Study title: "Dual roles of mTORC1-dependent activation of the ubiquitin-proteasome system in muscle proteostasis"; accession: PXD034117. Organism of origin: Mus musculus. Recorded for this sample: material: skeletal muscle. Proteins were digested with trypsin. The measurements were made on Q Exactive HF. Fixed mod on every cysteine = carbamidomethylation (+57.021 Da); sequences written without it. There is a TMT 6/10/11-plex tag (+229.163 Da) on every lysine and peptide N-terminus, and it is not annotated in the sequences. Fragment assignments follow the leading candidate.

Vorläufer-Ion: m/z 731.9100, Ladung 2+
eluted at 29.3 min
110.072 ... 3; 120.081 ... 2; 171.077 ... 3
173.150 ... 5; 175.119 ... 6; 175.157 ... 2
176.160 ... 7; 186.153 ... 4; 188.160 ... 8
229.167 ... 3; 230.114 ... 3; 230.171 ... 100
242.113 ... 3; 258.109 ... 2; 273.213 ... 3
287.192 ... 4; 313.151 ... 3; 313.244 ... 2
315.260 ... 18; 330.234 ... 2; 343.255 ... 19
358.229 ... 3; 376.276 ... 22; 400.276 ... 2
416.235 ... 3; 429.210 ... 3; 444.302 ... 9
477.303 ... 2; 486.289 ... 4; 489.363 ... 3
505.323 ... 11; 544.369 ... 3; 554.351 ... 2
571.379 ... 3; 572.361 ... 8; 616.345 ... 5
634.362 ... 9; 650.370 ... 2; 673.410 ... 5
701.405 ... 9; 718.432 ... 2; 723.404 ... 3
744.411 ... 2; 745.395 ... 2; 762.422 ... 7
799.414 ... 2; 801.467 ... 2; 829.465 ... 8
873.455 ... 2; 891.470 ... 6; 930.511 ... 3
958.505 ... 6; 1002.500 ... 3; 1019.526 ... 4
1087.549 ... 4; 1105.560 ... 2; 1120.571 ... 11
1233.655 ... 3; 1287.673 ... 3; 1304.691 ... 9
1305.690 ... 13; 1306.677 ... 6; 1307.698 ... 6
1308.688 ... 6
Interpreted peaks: 376.276 is y1 +K, 505.323 is y2 +E, 634.362 is y3 +E, 762.422 is y4 +Q, 891.470 is y5 +E, 1019.526 is y6 +Q, 1120.571 is y7 +T, 343.255 is b1 +I, 444.302 is b2 +T, 572.361 is b3 +Q, 701.405 is b4 +E, 829.465 is b5 +Q, 958.505 is b6 +E, 1087.549 is b7 +E, 616.345 is y3-H2O, 744.411 is y4-H2O, 745.395 is y4-NH3, 873.455 is y5-H2O, 1002.500 is y6-NH3, 554.351 is b3-H2O, 315.260 is a1, 544.369 is a3, 673.410 is a4, 801.467 is a5, 930.511 is a6, 723.404 is precursor-NH3²⁺, 230.114 is internal TQ, 258.109 is internal QE, 230.171 is intact tag
Peptide: ITQEQEEK (prob. 0.90)
Chemical formula: C57[13C]8H109N13[15N]2O22 | Calculated mass: 1461.8081 Da | Precursor mass error: -1.8 ppm | Explained intensity: 68% | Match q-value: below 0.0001 | Protein match: E3 ubiquitin-protein ligase TRIM63 (Trim63, Q38HM4) | Organism: Mus musculus | Observed mass: 1461.805 Da